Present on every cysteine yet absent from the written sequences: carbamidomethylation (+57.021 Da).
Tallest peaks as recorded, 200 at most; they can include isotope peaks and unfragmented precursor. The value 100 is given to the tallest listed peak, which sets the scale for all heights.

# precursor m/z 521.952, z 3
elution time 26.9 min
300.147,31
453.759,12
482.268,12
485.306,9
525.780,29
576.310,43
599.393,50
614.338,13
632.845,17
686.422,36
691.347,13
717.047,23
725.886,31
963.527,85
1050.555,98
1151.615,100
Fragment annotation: no assignments
Putative IDs: no peptide assigned
Observed mass: 1562.834 Da

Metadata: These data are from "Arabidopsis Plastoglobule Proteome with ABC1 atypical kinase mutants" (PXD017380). The origin of the sample is Arabidopsis thaliana. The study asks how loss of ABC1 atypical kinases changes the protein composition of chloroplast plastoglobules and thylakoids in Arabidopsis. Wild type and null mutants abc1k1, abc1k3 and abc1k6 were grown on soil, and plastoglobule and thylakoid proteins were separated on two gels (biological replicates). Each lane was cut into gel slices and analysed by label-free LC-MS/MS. The sample: strain: Col-0; time: 2.5 weeks growth; medium: soil, 16 hour photoperiod. Peptides were generated by digestion with trypsin. These spectra were measured on Q Exactive.